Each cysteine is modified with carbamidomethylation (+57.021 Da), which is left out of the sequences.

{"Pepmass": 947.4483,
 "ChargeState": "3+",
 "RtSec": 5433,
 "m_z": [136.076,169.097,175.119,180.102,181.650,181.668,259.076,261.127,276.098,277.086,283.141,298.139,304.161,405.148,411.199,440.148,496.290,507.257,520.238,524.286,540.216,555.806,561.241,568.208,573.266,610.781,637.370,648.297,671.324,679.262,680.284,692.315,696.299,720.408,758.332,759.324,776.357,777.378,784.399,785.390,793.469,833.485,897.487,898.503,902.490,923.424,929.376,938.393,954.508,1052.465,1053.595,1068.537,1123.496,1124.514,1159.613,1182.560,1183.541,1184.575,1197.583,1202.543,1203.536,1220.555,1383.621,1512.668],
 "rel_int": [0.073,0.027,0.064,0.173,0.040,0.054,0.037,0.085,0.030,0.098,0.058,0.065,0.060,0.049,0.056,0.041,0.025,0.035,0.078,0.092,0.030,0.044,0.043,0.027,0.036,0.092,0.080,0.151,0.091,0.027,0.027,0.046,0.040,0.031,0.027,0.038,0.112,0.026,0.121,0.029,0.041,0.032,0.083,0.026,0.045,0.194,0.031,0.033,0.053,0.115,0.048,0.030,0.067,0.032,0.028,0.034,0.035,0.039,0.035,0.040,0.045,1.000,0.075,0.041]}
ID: LM[Oxidation]PGQGAIIGVGAM[Oxidation]EYPAEFQGASEER
Estimated probability: 99%
Calculated monoisotopic mass: 2839.3157 Da | Mass error: +2.6 ppm | Share of listed intensity explained: 72% | Cleavages seen: 16 of 26 | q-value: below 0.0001 | Protein's organism: Mycobacterium tuberculosis | Residues the ladder does not order: L1-M2, P3-A7, V11-M14, G22-A23, S24-E25
Peak assignments: [(1220.555, "y11"), (923.424, "y8"), (648.297, "y6"), (784.399, "b8"), (1052.465, "y9"), (776.357, "y7"), (277.086, "int M[Oxidation]E"), (524.286, "int PGQGAI"), (610.781, "y11++"), (671.324, "b7"), (261.127, "b2"), (897.487, "b9"), (520.238, "y4"), (1383.621, "y12"), (136.076, "immonium Y"), (1123.496, "y10"), (298.139, "int PAE"), (175.119, "y1"), (304.161, "y2"), (283.141, "int PGQ"), (411.199, "int PGQGA"), (954.508, "b10"), (692.315, "y12++"), (1203.536, "y11-NH3"), (1512.668, "y13"), (440.148, "int M[Oxidation]EY"), (1202.543, "y11-H2O"), (759.324, "y7-NH3"), (259.076, "int M[Oxidation]E-H2O"), (573.266, "y5-H2O"), (833.485, "b9-CH4SO"), (720.408, "b8-CH4SO"), (169.097, "int PA")]

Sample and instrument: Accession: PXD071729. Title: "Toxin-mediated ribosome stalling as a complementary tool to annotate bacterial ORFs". The sample under study is from Mycobacterium tuberculosis H37Rv. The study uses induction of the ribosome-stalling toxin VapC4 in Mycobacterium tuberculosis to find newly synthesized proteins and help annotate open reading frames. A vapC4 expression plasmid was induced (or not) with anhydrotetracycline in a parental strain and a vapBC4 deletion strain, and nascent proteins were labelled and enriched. Protein cleavage by trypsin. Data were collected on Orbitrap Eclipse.